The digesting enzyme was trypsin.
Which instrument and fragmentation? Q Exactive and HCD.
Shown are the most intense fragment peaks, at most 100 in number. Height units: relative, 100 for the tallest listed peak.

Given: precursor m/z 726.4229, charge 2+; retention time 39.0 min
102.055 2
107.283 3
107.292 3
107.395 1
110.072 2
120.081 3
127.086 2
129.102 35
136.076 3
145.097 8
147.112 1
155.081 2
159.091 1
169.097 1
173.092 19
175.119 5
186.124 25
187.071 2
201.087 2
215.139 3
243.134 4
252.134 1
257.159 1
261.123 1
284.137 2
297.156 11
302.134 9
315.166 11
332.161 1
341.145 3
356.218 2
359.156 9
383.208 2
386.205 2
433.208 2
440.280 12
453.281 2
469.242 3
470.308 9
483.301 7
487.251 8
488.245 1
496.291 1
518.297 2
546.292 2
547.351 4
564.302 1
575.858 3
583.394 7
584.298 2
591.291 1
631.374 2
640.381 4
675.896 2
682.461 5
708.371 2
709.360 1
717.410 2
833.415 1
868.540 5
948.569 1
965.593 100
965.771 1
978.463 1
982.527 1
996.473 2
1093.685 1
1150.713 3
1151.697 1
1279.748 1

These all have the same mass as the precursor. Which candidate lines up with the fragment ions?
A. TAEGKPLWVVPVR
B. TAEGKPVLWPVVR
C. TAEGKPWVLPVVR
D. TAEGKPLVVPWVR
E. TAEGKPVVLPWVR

TAEGKPWVLPVVR, option C. Compare the matched b and y ions: 18 for A, 18 for B, 20 for C, 16 for D and 16 for E.

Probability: 0.99
Annotated peaks:
102.055	imm E
145.097	a2
155.081	b2-H2O
159.091	imm W
173.092	b2
175.119	y1
186.124	internal GK
187.071	internal EG
201.087	internal AE
257.159	y2-NH3
284.137	internal PW
297.156	internal EGK-H2O
302.134	b3
315.166	internal EGK
341.145	b4-H2O
359.156	b4
383.208	internal PWV
386.205	internal AEGK
453.281	y4-NH3
469.242	b5-H2O
470.308	y4
483.301	y8++
487.251	b5
496.291	internal PWVL
547.351	y9++
575.858	y10++
583.394	y5
584.298	b6
631.374	y11-H2O++
640.381	y11++
675.896	y12++
682.461	y6
717.410	precursor-H2O++
868.540	y7
948.569	y8-NH3
965.593	y8
982.527	b9
1093.685	y9
1150.713	y10
1279.748	y11